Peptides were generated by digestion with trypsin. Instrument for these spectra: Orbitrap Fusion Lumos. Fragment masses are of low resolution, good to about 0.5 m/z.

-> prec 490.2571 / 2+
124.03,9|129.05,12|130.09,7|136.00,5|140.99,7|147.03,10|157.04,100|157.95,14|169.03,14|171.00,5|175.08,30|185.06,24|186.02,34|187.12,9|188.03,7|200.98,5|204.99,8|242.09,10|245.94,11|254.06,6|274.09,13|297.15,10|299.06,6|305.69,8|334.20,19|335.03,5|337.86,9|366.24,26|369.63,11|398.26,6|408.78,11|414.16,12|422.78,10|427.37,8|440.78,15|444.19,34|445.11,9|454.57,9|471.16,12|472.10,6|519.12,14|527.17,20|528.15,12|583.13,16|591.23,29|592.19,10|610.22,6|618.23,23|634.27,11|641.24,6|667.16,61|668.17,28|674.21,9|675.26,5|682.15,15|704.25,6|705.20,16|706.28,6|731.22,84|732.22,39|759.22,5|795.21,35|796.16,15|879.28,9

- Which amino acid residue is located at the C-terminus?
  Arginine (R).

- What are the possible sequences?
  ALGM[Oxidation]M[Oxidation]GLVR
Confidence: 99%
Other possibilities: nothing close

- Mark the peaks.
  157.04	a2 or y1-H2O
175.08	y1
185.06	b2
242.09	b3
274.09	y2
369.63	y6²⁺
398.26	y7²⁺
444.19	y4
445.11	y4 iso1
591.23	y5
592.19	y5 iso1
706.28	b7
795.21	y7
796.16	y7 iso1